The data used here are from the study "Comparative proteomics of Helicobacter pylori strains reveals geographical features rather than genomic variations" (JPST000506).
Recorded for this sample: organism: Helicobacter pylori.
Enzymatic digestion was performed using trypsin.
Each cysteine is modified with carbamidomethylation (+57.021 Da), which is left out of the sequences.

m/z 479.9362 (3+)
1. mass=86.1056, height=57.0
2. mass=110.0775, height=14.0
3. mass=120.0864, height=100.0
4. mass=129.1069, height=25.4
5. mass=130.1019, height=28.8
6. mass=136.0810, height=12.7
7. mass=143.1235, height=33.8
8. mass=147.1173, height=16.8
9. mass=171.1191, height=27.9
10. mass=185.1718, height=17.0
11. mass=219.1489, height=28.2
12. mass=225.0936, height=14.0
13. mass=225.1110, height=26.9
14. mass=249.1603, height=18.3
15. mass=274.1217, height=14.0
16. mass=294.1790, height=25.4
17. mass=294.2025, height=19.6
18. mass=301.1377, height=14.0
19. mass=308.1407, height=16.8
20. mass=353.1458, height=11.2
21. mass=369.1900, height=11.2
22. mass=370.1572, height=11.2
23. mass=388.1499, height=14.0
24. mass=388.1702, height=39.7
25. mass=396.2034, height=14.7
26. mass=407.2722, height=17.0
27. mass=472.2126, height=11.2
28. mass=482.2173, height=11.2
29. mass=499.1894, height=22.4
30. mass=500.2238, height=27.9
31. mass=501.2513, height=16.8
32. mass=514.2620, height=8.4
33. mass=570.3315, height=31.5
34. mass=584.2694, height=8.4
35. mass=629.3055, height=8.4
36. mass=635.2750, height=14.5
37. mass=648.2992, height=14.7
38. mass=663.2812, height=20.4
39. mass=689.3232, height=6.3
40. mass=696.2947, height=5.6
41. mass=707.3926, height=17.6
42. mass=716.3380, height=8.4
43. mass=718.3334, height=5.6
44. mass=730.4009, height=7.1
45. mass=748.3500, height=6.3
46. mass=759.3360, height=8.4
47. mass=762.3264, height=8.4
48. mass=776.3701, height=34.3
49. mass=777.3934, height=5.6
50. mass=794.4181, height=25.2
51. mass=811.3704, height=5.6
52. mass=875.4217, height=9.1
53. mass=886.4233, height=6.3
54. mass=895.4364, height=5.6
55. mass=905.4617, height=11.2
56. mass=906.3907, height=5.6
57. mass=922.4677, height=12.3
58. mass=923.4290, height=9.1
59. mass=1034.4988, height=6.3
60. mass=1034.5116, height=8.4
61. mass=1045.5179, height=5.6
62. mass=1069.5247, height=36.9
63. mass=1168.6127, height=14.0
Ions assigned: y1 +K at 147.12; y2 +F at 294.18; y3 +L at 407.27; y4 +Y at 570.33; y5 +H at 707.39; y6 +S at 794.42; y7 +Q at 922.47; y8 +F at 1069.52; y9 +V at 1168.61; y6-NH3 at 777.39; y7-NH3 at 905.46; a2 at 129.11; internal FQSH at 500.22; internal SHYL at 501.25
Candidates, best first:
1) VGIVFQSHYLFK	99%
Modified residues: none
Monoisotopic mass: 1436.7816 Da
Backbone bonds with an ion: 9 of 11
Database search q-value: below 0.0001